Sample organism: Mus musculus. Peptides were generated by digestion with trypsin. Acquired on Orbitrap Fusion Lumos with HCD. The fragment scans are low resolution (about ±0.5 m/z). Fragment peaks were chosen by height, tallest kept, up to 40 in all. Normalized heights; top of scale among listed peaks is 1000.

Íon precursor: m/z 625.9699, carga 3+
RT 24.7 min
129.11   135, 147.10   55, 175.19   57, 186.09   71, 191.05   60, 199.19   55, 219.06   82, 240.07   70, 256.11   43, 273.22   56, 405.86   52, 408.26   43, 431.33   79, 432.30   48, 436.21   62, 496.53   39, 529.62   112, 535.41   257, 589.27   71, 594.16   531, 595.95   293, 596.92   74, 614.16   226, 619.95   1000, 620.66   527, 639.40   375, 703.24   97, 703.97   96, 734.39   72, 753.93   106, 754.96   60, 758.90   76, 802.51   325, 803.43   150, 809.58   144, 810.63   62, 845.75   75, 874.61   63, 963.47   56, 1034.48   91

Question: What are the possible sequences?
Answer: QGSPTQSPPADTSFGSRR (0.99)

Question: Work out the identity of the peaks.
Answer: parent-H2O 3+ = 619.95 | y12 2+ = 639.40 | y15 2+ = 802.51 | y11 2+ = 595.95 | y15 3+ = 535.41 | y15-H2O 3+ or y15-NH3 3+ = 529.62 | y14 2+ = 753.93 | y13 2+ = 703.24 | b2 = 186.09 | y17 2+ = 874.61 | y1 = 175.19 | b3 = 273.22 | y7 2+ = 405.86 | b3-NH3 = 256.11

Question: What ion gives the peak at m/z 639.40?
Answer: m/z 639.40 represents y12 2+, namely the last 12 residues (SPPADTSFGSRR), charge 2+.

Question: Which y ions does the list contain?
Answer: y1, y7, y11, y12, y13, y14, y15 and y17.